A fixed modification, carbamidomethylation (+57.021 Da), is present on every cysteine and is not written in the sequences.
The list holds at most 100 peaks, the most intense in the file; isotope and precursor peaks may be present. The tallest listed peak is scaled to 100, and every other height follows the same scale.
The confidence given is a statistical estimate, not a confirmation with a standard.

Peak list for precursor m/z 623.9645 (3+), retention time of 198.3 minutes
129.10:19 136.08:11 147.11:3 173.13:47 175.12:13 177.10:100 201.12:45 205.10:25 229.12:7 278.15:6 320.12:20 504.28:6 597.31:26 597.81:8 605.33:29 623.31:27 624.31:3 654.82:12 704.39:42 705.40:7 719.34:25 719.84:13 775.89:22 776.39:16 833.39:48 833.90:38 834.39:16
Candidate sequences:
1) GFDLEDFRDQLQQMK - 99%
Elemental formula: C81H124N22O27S
Mass error: -0.5 ppm
Cleavages seen: 7 of 14
Protein match: Signal recognition particle protein (ffh, Q88MV7)
Protein's organism: Pseudomonas putida
Precursor neutral mass: 1868.872 Da
Peak annotations:
147.11: y1
278.15: y2
597.31: y9^2
654.82: y10^2
719.34: y11^2
775.89: y12^2
833.39: y13^2
205.10: b2
320.12: b3
129.10: y1-18
177.10: a2
201.12: int(DL-28)
229.12: int(DL)
597.81: y9^2 M+1
719.84: y11^2 M+1
776.39: y12^2 M+1
833.90: y13^2 M+1

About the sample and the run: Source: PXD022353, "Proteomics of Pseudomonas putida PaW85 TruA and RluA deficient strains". The sample analysed here came from Pseudomonas putida KT2440. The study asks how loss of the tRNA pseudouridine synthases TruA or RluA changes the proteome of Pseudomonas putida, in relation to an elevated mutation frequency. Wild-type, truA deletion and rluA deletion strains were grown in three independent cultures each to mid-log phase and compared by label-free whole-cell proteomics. Sample conditions: strain: PaW85 (KT2440 isogenic); material: whole cells; genotype: rluA deletion; medium: M9 glucose + casamino acids; time: mid-log phase. Protease: trypsin. Instrument = LTQ Orbitrap XL.